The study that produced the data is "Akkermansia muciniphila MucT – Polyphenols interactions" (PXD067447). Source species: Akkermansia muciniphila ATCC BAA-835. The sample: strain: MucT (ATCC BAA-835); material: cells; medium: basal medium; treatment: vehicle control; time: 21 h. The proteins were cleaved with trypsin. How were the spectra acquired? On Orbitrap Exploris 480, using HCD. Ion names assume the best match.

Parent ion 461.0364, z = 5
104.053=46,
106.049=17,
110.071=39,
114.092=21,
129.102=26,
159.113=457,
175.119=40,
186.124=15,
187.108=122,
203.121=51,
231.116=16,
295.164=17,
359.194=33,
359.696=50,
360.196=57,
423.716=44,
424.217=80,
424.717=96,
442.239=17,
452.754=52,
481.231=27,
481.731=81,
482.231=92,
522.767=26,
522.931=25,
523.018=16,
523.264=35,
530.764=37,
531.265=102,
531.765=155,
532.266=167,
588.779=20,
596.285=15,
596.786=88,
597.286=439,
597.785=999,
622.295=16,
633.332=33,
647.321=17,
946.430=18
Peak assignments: y1 175.119, y6 633.332, y8(2+) 442.239, y8(3+) 295.164, y14(3+) 522.931, b6 622.295, a2 186.124, Imm-M 104.053, Imm-H 110.071, y14(3+) iso1 523.264
Match: NVHAEALADKMTHHLSGGEKR [fairly high]
Mods: none; Formula: C96H157N33O31S; Calculated monoisotopic mass: 2300.1444 Da; Cleavages seen: 5 of 20; Organism: Akkermansia muciniphila